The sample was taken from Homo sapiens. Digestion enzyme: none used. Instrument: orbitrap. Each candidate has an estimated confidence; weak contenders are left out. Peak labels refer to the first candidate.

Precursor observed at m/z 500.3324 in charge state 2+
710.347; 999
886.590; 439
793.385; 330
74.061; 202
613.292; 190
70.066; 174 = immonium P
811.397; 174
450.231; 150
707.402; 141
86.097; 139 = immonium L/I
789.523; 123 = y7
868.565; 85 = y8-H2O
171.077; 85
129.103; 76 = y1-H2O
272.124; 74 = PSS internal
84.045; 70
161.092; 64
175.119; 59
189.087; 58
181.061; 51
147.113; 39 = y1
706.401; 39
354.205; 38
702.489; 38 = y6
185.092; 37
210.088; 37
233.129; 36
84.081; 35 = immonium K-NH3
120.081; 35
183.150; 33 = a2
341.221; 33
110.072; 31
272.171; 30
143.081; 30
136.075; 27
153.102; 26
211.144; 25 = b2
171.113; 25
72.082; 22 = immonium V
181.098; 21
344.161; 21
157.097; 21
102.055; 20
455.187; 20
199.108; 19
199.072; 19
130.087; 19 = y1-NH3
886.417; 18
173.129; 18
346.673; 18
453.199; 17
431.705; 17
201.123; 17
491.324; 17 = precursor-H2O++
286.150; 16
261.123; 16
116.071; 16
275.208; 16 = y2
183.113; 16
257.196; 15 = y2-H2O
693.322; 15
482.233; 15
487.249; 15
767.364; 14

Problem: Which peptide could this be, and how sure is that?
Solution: LPSSVIKKK, probability 99%
Probable second peptide in the scan: TSTPYSTSR, 2+, precursor 500.24. Ions: y1 175.12, b2 189.09, y4 450.23, y5 613.29, y6 710.35, y7 811.40